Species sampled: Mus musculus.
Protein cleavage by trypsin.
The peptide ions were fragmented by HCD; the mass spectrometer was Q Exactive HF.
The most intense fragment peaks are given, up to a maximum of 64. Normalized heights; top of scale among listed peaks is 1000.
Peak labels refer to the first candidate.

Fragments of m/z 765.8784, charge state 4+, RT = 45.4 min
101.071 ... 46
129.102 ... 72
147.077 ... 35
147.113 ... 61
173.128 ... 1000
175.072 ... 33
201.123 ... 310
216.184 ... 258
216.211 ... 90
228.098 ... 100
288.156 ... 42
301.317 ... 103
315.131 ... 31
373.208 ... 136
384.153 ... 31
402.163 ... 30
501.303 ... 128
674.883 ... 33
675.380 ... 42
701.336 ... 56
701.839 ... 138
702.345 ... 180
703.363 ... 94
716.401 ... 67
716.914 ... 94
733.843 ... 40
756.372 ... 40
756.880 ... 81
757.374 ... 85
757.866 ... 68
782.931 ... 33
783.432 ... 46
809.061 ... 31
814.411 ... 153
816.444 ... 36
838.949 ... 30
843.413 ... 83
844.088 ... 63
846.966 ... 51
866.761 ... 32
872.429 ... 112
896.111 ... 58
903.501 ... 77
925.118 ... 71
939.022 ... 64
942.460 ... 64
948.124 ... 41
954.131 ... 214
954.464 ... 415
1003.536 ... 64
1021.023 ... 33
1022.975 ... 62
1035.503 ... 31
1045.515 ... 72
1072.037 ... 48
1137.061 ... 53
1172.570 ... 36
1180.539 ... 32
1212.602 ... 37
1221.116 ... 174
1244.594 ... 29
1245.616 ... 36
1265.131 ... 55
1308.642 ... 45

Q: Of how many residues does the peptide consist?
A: The peptide is 29 residues long.

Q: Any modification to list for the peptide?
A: No reportable modification.

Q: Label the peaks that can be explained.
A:
- y1, 147.11
- y3, 373.21
- y4, 501.30
- y6, 703.36
- y7, 816.44
- y9, 1045.52
- y11, 1245.62
- y18^2+, 1021.02
- y20^2+, 1137.06
- y21^2+, 1172.57
- y22^2+, 1221.12
- y22^3+, 814.41
- y23^3+, 843.41
- y24^3+, 872.43
- y25^3+, 896.11
- y26^3+, 925.12
- y27^3+, 954.13
- b2, 201.12
- b3, 288.16
- y1-18, 129.10
- y13-18^2+, 701.34
- y13-17^2+, 701.84
- y22-17^2+, 1212.60
- a2, 173.13
- int(SS-28), 147.08
- int(SS), 175.07
- y13-17^2+ 13C, 702.35
- y27^3+ 13C, 954.46

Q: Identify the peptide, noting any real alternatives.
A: TVSSASSPAMTHRNLTSSSLNDISDKPEK (0.99)

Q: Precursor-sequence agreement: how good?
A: That is an error of +0.5 ppm, since the calculated m/z is 765.8780.

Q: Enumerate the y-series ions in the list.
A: y1, y3, y4, y6, y7, y9, y11, y18, y20, y21, y22, y23, y24, y25, y26 and y27.

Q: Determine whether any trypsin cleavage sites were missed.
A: Missed cleavages: 1; C-terminal to R13.